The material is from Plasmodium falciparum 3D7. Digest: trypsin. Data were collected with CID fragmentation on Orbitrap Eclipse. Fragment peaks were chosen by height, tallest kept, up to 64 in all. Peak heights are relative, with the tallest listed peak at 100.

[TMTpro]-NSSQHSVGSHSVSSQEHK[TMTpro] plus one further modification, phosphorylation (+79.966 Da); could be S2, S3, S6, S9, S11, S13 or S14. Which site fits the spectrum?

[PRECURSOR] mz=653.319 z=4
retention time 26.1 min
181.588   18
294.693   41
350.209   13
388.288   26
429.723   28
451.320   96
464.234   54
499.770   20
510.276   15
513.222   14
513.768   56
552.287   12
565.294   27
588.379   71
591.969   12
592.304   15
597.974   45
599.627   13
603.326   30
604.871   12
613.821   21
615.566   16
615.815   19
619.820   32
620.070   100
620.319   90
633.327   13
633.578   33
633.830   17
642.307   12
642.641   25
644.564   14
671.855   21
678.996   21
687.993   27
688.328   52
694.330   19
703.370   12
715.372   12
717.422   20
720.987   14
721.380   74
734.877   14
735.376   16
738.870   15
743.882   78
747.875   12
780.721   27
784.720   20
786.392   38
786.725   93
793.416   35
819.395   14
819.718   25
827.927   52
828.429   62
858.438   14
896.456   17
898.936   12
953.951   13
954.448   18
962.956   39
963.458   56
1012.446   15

Judged by b5++ at 429.723, b4 at 721.380 and b5 at 858.438, the fit is to S6 and not to S3. S6 fits b6++ at 513.222, y11++ at 743.882 and y12++ at 793.416; the alternative, S9, fails to. S6 fits b5++ at 429.723, b4 at 721.380 and b5 at 858.438; the alternative, S2, fails to. Result: site S6, [TMTpro]-NSSQHS[Phospho]VGSHSVSSQEHK[TMTpro].

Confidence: firm, 99%
Identified fragments:
- 294.693: y2++
- 350.209: y3-H2O++
- 429.723: b5++
- 451.320: y1
- 464.234: b6-H3PO4++
- 510.276: y6++
- 513.222: b6++
- 513.768: b7-H3PO4++
- 588.379: y2
- 603.326: y8++
- 671.855: y9++
- 703.370: b4-H2O
- 715.372: y10++
- 717.422: y3
- 721.380: b4
- 734.877: y11-H2O++
- 735.376: y11-H2O++ 13C
- 743.882: y11++
- 793.416: y12++
- 827.927: y13-H3PO4++
- 828.429: y13-H3PO4++ 13C
- 858.438: b5
- 896.456: y14-H3PO4++
- 962.956: b16-H3PO4++
- 963.458: b16-H3PO4++ 13C